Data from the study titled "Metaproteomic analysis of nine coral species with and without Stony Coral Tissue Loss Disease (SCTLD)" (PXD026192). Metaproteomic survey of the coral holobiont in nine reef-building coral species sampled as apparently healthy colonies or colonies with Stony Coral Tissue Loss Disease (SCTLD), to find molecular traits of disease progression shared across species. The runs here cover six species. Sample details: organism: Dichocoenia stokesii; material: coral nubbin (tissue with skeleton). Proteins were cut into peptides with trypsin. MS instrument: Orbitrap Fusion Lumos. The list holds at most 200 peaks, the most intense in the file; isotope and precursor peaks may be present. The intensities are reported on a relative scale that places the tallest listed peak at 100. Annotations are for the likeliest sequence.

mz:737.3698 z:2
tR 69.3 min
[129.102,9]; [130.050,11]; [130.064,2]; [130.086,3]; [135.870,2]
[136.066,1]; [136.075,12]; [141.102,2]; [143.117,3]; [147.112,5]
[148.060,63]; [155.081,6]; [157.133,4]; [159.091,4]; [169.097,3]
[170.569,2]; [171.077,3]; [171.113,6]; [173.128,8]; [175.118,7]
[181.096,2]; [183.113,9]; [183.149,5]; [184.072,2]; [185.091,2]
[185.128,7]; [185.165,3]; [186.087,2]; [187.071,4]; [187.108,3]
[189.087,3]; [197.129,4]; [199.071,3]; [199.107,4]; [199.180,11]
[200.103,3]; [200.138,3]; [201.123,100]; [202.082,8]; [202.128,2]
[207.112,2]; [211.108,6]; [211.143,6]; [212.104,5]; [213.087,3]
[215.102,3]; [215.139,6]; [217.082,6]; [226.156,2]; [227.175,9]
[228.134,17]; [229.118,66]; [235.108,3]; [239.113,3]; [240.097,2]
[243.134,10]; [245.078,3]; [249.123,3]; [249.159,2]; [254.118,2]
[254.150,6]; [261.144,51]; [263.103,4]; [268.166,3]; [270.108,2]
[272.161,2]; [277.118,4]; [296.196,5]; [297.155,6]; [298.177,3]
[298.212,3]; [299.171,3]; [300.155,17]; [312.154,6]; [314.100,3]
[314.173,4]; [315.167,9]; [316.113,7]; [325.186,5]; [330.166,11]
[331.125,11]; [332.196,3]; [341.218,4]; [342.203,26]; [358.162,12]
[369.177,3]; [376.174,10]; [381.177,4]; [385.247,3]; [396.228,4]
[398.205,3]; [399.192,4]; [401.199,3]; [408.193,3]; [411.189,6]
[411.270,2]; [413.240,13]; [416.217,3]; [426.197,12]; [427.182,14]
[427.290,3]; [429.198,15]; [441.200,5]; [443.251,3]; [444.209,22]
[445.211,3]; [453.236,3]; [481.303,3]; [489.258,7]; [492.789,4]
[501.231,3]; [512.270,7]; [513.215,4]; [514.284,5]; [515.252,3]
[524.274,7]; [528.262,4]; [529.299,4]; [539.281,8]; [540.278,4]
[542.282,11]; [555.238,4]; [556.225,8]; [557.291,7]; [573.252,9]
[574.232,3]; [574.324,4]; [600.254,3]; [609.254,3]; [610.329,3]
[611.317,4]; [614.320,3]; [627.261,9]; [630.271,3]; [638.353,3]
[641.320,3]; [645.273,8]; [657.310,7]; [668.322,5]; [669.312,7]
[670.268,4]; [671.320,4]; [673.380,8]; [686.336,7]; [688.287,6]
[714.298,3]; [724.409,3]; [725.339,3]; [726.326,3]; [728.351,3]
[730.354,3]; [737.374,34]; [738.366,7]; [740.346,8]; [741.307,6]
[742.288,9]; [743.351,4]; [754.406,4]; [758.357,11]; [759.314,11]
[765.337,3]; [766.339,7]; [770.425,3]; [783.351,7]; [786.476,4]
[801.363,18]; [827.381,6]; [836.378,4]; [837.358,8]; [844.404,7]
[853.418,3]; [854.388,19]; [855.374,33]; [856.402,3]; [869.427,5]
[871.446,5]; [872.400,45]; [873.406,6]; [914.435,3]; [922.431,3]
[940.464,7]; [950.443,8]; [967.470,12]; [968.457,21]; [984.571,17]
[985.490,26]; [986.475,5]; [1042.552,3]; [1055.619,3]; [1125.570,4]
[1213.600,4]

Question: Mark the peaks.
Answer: 148.060: y1 +E, 261.144: y2 +L, 376.174: y3 +D, 489.258: y4 +I, 673.380: y6 +AL, 228.134: b2 +LN, 315.167: b3 +S, 444.209: b4 +E, 557.291: b5 +L, 686.336: b6 +E, 801.363: b7 +D, 872.400: b8 +A, 985.490: b9 +L, 1213.600: b11 +ID, 130.050: y1-H2O, 243.134: y2-H2O, 358.162: y3-H2O, 211.108: b2-NH3, 297.155: b3-H2O, 426.197: b4-H2O, 427.182: b4-NH3, 539.281: b5-H2O, 668.322: b6-H2O, 669.312: b6-NH3, 783.351: b7-H2O, 854.388: b8-H2O, 855.374: b8-NH3, 967.470: b9-H2O, 968.457: b9-NH3, 200.138: a2, 416.217: a4, 529.299: a5, 844.404: a8, 737.374: p^2, 157.133: internal AL-CO, 184.072: internal NS-H2O, 185.128: internal AL, 187.071: internal DA, 189.087: internal SE-CO, 199.071: internal SE-H2O, 199.180: internal LI-CO, 201.123: internal ID-CO, 202.082: internal NS, 217.082: internal SE, 227.175: internal LI, 229.118: internal ID, 245.078: internal ED, 298.212: internal ALI, 300.155: internal DAL, 312.154: internal SEL-H2O, 316.113: internal EDA, 330.166: internal SEL, 331.125: internal NSE, 342.203: internal LID, 413.240: internal DALI, 429.198: internal LEDA, 202.128: internal ID-CO+i, 445.211: b4+i, 873.406: b8+i

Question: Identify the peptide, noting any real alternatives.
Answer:
#1 LNSELEDALIDLE - almost certain

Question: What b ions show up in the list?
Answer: b2, b3, b4, b5, b6, b7, b8, b9 and b11.

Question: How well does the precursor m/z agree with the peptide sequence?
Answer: The calculated m/z comes out at 737.3696, for an error of +0.3 ppm.

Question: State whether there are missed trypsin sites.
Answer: Missed sites: 0.

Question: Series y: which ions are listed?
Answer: y1, y2, y3, y4 and y6.